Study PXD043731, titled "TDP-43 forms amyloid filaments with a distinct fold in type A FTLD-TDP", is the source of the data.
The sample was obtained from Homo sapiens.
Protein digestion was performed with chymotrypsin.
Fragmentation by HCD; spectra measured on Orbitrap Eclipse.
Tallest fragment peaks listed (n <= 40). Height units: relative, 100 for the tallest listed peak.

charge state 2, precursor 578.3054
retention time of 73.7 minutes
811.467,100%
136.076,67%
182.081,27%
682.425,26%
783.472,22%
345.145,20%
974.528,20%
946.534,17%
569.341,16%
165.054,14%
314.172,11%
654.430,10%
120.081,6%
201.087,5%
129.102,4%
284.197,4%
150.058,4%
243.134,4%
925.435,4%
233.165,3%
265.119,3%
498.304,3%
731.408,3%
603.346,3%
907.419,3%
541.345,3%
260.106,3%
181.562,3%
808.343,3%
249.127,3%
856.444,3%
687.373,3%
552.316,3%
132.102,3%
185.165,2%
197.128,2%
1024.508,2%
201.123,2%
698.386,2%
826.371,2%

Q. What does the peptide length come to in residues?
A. A total of 9 residues.

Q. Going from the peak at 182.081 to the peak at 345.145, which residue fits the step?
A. A difference of 163.064 is observed; it matches tyrosine (Y), residue mass 163.063.

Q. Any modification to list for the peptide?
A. None.

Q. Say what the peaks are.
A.
mz,ion
811.467,b7
136.076,Y immonium
182.081,y1
682.425,b6
783.472,a7
345.145,y2
974.528,b8
946.534,a8
569.341,b5
314.172,int ALE
654.430,a6
243.134,int LE
498.304,b4
541.345,a5
552.316,b5-NH3
1024.508,y8-H2O

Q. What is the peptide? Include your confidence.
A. IRDLALEYY - 0.99

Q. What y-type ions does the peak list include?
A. y1 and y2.

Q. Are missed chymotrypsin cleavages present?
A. The peptide has 3, after L4, L6 and Y8.

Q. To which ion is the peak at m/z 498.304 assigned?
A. m/z: 498.304 | Ion: b4 | Description: the first 4 residues (IRDL), charge 1+

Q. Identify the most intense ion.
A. m/z 811.467 is due to b7, that is, the first 7 residues (IRDLALE), charge 1+.